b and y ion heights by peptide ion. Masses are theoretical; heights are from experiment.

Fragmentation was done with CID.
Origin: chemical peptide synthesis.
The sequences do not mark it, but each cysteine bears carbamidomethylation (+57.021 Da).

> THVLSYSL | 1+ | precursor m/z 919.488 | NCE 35
338.182(45) = b(3)
382.197(1) = y(3)
451.266(36) = b(4)
469.229(2) = y(4)
538.298(31) = b(5)
582.313(6) = y(5)
681.382(14) = y(6)
701.362(100) = b(6)
788.394(83) = b(7)
818.441(3) = y(7)

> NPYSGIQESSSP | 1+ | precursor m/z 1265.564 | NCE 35
632.304(8) = b(6)
634.268(2) = y(6)
747.352(1) = y(7)
760.362(6) = b(7)
889.405(17) = b(8)
891.405(7) = y(9)
976.437(20) = b(9)
1054.469(6) = y(10)
1063.469(19) = b(10)
1150.501(100) = b(11)
1151.521(20) = y(11)

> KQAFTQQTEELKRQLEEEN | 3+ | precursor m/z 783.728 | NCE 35
257.161(1) = b(2)
328.198(1) = b(3)
459.220(1) = y(7)++
475.266(4) = b(4)
523.267(2) = y(8)++
531.764(1) = b(9)++
576.314(2) = b(5)
579.809(4) = y(9)++
596.286(2) = b(10)++
633.273(2) = y(5)
644.331(6) = y(10)++
652.828(2) = b(11)++
704.373(4) = b(6)
716.875(2) = b(12)++
759.376(2) = y(12)++
761.331(5) = y(6)
794.926(2) = b(13)++
823.405(1) = y(13)++
832.431(2) = b(7)
858.955(8) = b(14)++
887.434(5) = y(14)++
915.497(28) = b(15)++
917.432(16) = y(7)
933.479(1) = b(8)
937.958(18) = y(15)++
980.018(37) = b(16)++
1011.492(29) = y(16)++
1044.540(27) = b(17)++
1045.527(20) = y(8)
1047.011(100) = y(17)++
1062.521(4) = b(9)
1109.061(18) = b(18)++
1111.040(98) = y(18)++
1158.611(2) = y(9)
1191.564(5) = b(10)
1287.654(2) = y(10)
1304.648(4) = b(11)

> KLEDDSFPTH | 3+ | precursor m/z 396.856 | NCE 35
156.077(8) = y(1)
177.592(16) = y(3)++
242.186(1) = b(2)
251.126(12) = y(4)++
257.124(2) = y(2)
294.642(4) = y(5)++
301.145(3) = b(5)++
344.661(17) = b(6)++
352.156(2) = y(6)++
354.177(100) = y(3)
371.229(4) = b(3)
409.669(63) = y(7)++
418.195(36) = b(7)++
466.722(2) = b(8)++
474.191(5) = y(8)++
501.246(16) = y(4)
517.245(2) = b(9)++
530.733(3) = y(9)++
588.278(3) = y(5)
601.283(6) = b(5)
688.315(26) = b(6)
818.332(1) = y(7)
835.383(5) = b(7)